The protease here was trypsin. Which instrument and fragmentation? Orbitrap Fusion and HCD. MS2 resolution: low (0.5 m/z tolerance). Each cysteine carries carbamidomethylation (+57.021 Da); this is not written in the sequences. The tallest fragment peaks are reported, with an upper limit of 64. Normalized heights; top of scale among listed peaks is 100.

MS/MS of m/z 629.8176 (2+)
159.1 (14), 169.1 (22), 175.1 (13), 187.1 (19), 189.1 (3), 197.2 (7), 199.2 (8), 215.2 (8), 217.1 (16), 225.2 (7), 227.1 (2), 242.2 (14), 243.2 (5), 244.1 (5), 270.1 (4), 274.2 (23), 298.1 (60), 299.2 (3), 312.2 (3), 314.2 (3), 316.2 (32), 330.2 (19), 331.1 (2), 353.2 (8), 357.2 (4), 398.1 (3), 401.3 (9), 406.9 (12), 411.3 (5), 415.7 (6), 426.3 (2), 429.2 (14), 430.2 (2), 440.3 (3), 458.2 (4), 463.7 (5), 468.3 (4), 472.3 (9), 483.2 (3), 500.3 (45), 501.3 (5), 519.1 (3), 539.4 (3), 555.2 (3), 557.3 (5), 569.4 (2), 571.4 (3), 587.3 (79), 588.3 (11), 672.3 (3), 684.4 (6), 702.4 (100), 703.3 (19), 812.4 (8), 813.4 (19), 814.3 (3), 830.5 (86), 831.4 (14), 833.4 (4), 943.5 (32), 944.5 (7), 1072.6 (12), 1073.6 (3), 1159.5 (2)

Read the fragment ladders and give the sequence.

For precursor m/z 629.8176 and charge 2+: neutral mass 1257.621 Da.

The y series goes from the C-terminus, and its starting value is water plus a proton (19.018):
y1 175.1: +156.1 = R
y2 274.2: +99.1 = V
y4 500.3: +226.1 = a gap that fits E + P, or L/I + L/I (order open)
y5 587.3: +87.0 = S
y6 702.4: +115.1 = D
y7 830.5: +128.1 = K/Q
y8 943.5: +113.0 = L/I
y9 1072.6: +129.1 = E
y10 1159.5: +86.9 = S
Gap between the last y ion and the whole peptide (MH+): 99.1 = V

With a proton (1.007) as the starting point, the b ladder from the N-terminus reads:
b? 187.1: +186.1 = a gap that fits W, or A + D, or E + G, or S + V (order open)
b? 316.2: +129.1 = E
b? 429.2: +113.0 = L/I
b? 557.3: +128.1 = K/Q
b? 672.3: +115.0 = D

From these steps alone: VSEL(K/Q)DS<gap 226.1>VR. Each L may be isoleucine.

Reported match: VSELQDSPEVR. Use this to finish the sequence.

226.1 = PE (calculated 226.095)
The whole peptide comes to 1257.620 Da, against 1257.621 measured.

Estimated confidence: 0.99
Marked peaks: 159.1 (a(2)), 169.1 (b(2)-H2O), 175.1 (y(1)), 187.1 (b(2)), 274.2 (y(2)), 298.1 (b(3)-H2O), 316.2 (b(3)), 401.3 (a(4)), 406.9 (y(7)-H2O++), 411.3 (b(4)-H2O), 429.2 (b(4)), 430.2 (b(4) iso1), 472.3 (y(8)++), 483.2 (y(4)-NH3), 500.3 (y(4)), 501.3 (y(4) iso1), 539.4 (b(5)-H2O), 557.3 (b(5)), 569.4 (y(5)-H2O), 587.3 (y(5)), 588.3 (y(5) iso1), 672.3 (b(6)), 684.4 (y(6)-H2O), 702.4 (y(6)), 703.3 (y(6) iso1), 812.4 (y(7)-H2O), 813.4 (y(7)-NH3), 814.3 (y(7)-NH3 iso1), 830.5 (y(7)), 831.4 (y(7) iso1), 943.5 (y(8)), 944.5 (y(8) iso1), 1072.6 (y(9)), 1073.6 (y(9) iso1), 1159.5 (y(10))